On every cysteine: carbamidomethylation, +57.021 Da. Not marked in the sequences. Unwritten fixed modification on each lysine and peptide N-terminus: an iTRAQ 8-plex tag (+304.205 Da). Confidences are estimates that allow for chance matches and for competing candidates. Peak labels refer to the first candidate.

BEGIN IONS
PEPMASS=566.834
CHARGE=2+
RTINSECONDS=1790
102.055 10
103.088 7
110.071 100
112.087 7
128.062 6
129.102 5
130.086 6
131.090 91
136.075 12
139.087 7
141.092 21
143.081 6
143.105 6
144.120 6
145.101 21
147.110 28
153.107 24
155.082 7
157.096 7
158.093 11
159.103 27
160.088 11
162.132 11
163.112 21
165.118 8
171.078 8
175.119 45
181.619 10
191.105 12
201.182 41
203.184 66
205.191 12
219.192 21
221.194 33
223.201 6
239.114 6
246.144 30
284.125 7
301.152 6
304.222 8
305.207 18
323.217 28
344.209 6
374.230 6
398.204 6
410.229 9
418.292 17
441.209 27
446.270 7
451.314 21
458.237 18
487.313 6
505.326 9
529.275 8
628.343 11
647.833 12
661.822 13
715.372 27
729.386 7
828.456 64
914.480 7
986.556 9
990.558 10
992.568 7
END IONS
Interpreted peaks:
E immonium: 102.055
R-NH3 immonium: 112.087
y1-NH3: 158.093
y1: 175.119
b1: 418.292
y4-NH3: 441.209
y4: 458.237
b2-H2O: 487.313
b2: 505.326
y5: 529.275
y6: 628.343
y7: 715.372
Match: LSVAPGER [secure, 98%]
Modified residues: only the fixed ones
Monoisotopic mass: 1131.6555 Da
Matched intensity: 17%
Backbone bonds with an ion: 5 of 7
Order not shown by the fragments: P5-E7

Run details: The biological source of the sample is Capra hircus. Sample details: strain: Anhui white goat; material: ovary; itraq mix: prepubertal and pubertal ovaries. Protease used: trypsin. Instrument | Q Exactive HF.